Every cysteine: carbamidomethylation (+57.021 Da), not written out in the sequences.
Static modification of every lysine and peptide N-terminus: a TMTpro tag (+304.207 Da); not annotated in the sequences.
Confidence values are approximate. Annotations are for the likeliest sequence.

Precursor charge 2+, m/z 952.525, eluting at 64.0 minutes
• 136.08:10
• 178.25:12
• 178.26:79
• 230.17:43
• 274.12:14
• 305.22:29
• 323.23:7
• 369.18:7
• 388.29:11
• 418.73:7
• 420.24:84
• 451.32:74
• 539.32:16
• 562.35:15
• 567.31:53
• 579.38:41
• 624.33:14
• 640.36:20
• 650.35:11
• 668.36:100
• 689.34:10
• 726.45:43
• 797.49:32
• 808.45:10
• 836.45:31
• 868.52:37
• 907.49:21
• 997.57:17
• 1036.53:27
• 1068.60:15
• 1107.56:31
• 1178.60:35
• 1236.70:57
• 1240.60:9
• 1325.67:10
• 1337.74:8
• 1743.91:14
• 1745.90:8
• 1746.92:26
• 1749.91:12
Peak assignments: 451.32 is y1; 579.38 is y2; 726.45 is y3; 797.49 is y4; 868.52 is y5; 997.57 is y6; 1068.60 is y7; 1236.70 is y9; 1337.74 is y10; 420.24 is b1; 567.31 is b2; 668.36 is b3; 836.45 is b5; 907.49 is b6; 1036.53 is b7; 1107.56 is b8; 1178.60 is b9; 1325.67 is b10; 562.35 is y2-NH3; 650.35 is b3-H2O; 539.32 is a2; 640.36 is a3; 808.45 is a5; 369.18 is PAAQ(deam) internal; 305.22 is cleaved tag
Top hit: DFTPAAQ(deam)AAFQK
Confidence: 0.99
Molecular formula: C75[13C]14H136N16[15N]4O25 | Matched intensity: 75% | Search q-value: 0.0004 | Measured neutral mass: 1903.035 Da | Residues the ladder does not order: P4-A5

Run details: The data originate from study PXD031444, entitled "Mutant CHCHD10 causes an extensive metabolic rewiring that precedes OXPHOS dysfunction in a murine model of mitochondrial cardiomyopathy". Organism of origin: Mus musculus. The enzyme used for digestion was trypsin. MS2 spectra: HCD, acquired on Orbitrap Fusion Lumos.